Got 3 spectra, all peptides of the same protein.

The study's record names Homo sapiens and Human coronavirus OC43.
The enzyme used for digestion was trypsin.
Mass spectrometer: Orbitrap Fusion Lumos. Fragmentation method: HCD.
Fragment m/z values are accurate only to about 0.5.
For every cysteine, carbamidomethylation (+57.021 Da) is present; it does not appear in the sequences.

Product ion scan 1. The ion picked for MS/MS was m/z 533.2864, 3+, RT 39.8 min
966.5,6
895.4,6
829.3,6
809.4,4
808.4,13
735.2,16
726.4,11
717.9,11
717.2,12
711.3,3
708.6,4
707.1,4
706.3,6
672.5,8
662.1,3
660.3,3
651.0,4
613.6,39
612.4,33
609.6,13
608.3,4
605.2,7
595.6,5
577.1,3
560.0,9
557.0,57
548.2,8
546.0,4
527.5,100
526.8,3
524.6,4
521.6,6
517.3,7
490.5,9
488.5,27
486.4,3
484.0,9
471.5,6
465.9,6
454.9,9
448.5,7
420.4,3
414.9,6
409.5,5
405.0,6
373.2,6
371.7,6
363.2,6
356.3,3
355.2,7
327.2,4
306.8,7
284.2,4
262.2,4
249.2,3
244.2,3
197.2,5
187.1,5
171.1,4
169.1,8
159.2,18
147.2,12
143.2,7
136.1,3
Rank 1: EGWLHFRPLVTDK
Estimated confidence: very high, 99%
Other possibilities: nothing close
Fragment ions:
y1	147.2
y2	262.2
y3	363.2
y6	672.5
y7^2	414.9
y8^2	488.5
y9^2	557.0
y10^2	613.6
y12^2	735.2
y12^3	490.5
b2	187.1
b3	373.2
b4	486.4
b2-H2O	169.1
b3-H2O	355.2
b7-H2O^2	454.9
b9-H2O^2	560.0
b10-H2O^2	609.6
b12-H2O^2	717.2
y9-H2O^2 or y9-NH3^2	548.2
precursor-H2O^3	527.5
immonium W	159.2

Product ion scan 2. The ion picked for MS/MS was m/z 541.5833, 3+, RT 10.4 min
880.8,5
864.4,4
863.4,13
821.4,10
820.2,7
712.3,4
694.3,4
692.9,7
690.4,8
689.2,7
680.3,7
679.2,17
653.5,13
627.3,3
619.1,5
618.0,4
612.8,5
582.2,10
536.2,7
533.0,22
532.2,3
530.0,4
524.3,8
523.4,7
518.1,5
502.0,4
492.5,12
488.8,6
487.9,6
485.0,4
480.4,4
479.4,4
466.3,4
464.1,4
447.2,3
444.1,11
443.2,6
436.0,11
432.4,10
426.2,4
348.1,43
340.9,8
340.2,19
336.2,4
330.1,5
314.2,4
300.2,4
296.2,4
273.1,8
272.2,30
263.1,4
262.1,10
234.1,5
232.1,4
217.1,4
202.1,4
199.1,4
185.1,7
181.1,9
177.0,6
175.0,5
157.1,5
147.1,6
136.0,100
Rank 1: ESTPSEEPSPPHNSK
Estimated confidence: very high, 99%
Other possibilities: nothing close
Fragment ions:
y1	147.1
y2	234.1
y3	348.1
y5	582.2
y6	679.2
y6^2	340.2
y8	863.4
y8^2	432.4
y12^2	653.5
y12^3	436.0
b5	502.0
y3-H2O	330.1
y6 iso1	680.3
y8 iso1	864.4

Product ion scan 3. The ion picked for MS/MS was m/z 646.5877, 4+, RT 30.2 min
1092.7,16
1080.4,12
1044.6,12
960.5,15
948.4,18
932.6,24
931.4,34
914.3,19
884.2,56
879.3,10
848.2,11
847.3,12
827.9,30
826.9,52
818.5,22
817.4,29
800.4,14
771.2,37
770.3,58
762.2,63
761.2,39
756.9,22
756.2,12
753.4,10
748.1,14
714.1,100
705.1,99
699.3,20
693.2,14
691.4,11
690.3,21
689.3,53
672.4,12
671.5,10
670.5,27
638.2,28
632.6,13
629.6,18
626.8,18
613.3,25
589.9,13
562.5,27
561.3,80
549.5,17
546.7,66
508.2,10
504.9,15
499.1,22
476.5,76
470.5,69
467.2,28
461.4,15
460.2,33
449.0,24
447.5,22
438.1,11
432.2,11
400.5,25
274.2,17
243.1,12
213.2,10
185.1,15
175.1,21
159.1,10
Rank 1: DQRPVNHLHQNSLLNQQTWVR
Estimated confidence: very high, 99%
Other possibilities: nothing close
Fragment ions:
y1	175.1
y2	274.2
y3	460.2
y4	561.3
y5	689.3
y6	817.4
y7	931.4
y18^2	1092.7
b7	847.3
b8	960.5
b9^2	549.5
b10^2	613.3
b11^2	670.5
b12^2	714.1
b12^3	476.5
b13^2	770.3
b14^2	826.9
b15^2	884.2
b16^2	948.4
y6-NH3	800.4
immonium W	159.1
y5 iso1	690.3

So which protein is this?
Rho GTPase-activating protein 21 (ARHGAP21, Q5T5U3, Homo sapiens).